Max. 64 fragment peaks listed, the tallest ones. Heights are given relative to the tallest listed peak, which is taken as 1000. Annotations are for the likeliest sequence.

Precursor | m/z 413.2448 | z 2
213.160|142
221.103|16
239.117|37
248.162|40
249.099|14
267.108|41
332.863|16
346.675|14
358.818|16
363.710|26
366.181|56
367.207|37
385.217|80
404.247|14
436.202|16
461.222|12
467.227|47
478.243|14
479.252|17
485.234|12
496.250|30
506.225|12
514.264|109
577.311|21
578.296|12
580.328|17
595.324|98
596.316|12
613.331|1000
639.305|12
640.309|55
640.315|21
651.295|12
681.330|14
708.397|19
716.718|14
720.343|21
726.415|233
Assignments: 613.331 is y5 | 726.415 is y6 | 213.160 is b2 | 514.264 is y4 | 595.324 is y5-H2O | 385.217 is y3 | 467.227 is int VEHT | 267.108 is int EH | 248.162 is y2 | 367.207 is y3-H2O | 496.250 is y4-H2O | 363.710 is y6²⁺ | 708.397 is y6-H2O | 249.099 is int EH-H2O | 404.247 is parent-H2O²⁺
Proposed peptide: VIVEHTK (99%)
Modifications: none
Theoretical neutral mass: 824.4756 Da
Cleavages seen: 5 of 6
Order taken from the database: T6-K7

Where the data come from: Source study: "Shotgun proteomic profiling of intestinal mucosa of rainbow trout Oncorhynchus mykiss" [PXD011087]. The sample was obtained from Oncorhynchus mykiss. Posterior intestinal mucosa scraped, pooled from 3 fish, lysed in urea/thiourea/CHAPS buffer, FASP digestion with trypsin/Lys-C, iRT peptides spiked; microflow C18 LC on TripleTOF 5600+, information-dependent acquisition (Top-40) for library, SWATH for quantification. Sample details: material: posterior intestinal mucosa; treatment: Yersinia ruckeri biotype 1 (CSF007-82) bath exposure; time: 3 days post exposure; extract: FASP tryptic digest. Protein cleavage by trypsin. Recorded on TripleTOF 5600.